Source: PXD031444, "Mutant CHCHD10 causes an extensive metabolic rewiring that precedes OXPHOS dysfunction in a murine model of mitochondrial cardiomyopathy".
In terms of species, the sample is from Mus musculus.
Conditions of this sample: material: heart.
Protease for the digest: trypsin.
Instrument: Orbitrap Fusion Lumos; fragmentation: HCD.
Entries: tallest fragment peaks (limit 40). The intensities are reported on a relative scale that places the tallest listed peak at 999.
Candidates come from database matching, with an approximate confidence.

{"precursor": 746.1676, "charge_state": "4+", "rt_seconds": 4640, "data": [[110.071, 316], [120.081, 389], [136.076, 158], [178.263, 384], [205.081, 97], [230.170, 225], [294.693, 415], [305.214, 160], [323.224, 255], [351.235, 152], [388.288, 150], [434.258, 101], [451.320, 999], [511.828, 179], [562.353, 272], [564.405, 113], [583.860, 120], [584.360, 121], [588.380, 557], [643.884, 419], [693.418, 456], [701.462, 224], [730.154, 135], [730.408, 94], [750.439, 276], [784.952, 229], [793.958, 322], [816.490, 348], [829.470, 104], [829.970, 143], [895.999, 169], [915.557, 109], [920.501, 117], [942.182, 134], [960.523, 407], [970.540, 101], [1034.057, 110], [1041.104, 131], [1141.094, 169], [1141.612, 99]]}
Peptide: [TMTpro]-EK[TMTpro]GVTYVNSFGEFVDLHK[TMTpro] 0.99
Modified residues: a TMTpro tag on the N-terminus, a TMTpro tag on K2 and a TMTpro tag on K18 | Formula: C119[13C]21H216N26[15N]6O38 | Intensity explained: 73% | Cleavages seen: 14 of 17 | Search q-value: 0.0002 | Source protein: Thioredoxin reductase 3 (Txnrd3, Q99MD6) | Residues: 275-292
Annotated peaks:
110.071 → H immonium
120.081 → F immonium
136.076 → Y immonium
294.693 → y2++
305.214 → intact tag
351.235 → y3++
434.258 → b1
451.320 → y1
511.828 → b4++
562.353 → b5++
588.380 → y2
643.884 → b6++
693.418 → b7++
701.462 → y3
750.439 → b8++
784.952 → b9-H2O++
793.958 → b9++
816.490 → y4
895.999 → b11++
915.557 → y5
960.523 → b12++
1034.057 → b13++
1141.094 → b15++